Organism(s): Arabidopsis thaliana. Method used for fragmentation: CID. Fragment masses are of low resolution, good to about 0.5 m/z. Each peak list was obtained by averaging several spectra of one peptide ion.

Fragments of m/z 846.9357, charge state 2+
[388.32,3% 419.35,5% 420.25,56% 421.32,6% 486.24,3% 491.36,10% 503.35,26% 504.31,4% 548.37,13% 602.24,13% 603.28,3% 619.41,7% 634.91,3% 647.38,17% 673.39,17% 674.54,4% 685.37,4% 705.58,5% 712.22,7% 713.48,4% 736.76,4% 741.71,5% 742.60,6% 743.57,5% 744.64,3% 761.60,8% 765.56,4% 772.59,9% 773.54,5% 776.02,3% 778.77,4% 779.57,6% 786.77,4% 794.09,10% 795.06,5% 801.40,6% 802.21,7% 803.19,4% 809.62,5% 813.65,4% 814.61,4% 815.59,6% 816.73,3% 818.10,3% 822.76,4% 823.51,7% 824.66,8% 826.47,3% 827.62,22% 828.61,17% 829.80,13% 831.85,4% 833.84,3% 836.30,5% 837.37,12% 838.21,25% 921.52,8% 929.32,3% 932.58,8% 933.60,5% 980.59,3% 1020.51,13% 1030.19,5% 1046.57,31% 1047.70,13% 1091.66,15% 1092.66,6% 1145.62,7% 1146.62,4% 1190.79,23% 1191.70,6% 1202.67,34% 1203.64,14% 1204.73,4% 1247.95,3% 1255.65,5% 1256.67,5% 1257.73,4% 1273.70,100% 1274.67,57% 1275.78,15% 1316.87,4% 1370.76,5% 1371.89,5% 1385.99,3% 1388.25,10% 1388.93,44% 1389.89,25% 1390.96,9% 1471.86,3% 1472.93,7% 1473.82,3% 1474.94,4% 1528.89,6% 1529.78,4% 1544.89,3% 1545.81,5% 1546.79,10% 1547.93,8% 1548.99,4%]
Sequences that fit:
1. [+304.2054]-DAGVNC[+57.0215]VAVGSSPR [99%]
Molecular formula: C62[13C]7H117N22[15N]O24S | Calculated monoisotopic mass: 1691.8568 Da | Share of listed intensity explained: 56% | Protein: BAHD acyltransferase DCR (DCR, Q9FF86) | Position in protein: 374-387 | Protein's organism: Arabidopsis thaliana
Fragment annotation:
b1: 420.25
b1 isotope: 421.32
b2: 491.36
y5: 503.35
y5 isotope: 504.31
b3: 548.37
y6 or y12^2+: 602.24
a4: 619.41
b4: 647.38
y7: 673.39
y7 isotope: 674.54
b5: 761.60
y8: 772.59
y8 isotope: 773.54
p-H2O^2+: 838.21
b6: 921.52
y9: 932.58
y9 isotope: 933.60
b7: 1020.51
y10: 1046.57
y10 isotope: 1047.70
b8: 1091.66
b8 isotope: 1092.66
y11: 1145.62
y11 isotope: 1146.62
b9: 1190.79
b9 isotope: 1191.70
y12: 1202.67
y12 isotope: 1203.64
y13-H2O: 1255.65
y13: 1273.70
y13 isotope: 1274.67